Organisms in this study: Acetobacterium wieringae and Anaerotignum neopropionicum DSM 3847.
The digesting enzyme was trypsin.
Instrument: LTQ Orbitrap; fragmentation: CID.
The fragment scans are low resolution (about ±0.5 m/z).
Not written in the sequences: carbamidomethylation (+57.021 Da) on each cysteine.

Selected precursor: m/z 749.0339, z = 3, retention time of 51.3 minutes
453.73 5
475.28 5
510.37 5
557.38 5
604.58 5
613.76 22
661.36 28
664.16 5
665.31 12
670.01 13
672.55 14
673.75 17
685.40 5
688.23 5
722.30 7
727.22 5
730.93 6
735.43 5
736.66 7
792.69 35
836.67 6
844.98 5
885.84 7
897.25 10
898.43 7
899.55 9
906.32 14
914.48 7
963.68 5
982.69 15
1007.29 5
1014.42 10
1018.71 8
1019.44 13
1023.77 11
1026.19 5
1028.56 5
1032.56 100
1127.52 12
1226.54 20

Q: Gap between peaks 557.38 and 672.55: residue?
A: Peak-to-peak difference 115.17; matches aspartate (D), residue mass 115.03.

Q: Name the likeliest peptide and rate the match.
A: LTDNIDLNDLVLNMGEGHVY
ID confidence: almost certain, 99%

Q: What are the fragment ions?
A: [(475.28, "y4"), (661.36, "y6"), (906.32, "y8"), (453.73, "y8²⁺"), (1019.44, "y9"), (510.37, "y9²⁺"), (673.75, "y12²⁺"), (730.93, "y13²⁺"), (844.98, "y15²⁺"), (557.38, "b5"), (672.55, "b6"), (899.55, "b8"), (1014.42, "b9"), (1127.52, "b10"), (1226.54, "b11"), (613.76, "b11²⁺"), (792.69, "b14²⁺"), (885.84, "b16²⁺"), (914.48, "b17²⁺"), (1032.56, "b19²⁺"), (1023.77, "b19-H2O²⁺"), (665.31, "y12-NH3²⁺ or y12-H2O²⁺")]

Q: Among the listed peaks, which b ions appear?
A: b5, b6, b8, b9, b10, b11, b14, b16, b17 and b19.

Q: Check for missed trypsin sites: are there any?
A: None present.

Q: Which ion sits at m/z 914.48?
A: Identity of m/z 914.48: b17²⁺ - the first 17 residues (LTDNIDLNDLVLNMGEG), charge 2+.

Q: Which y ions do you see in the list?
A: y4, y6, y8, y9, y12, y13 and y15.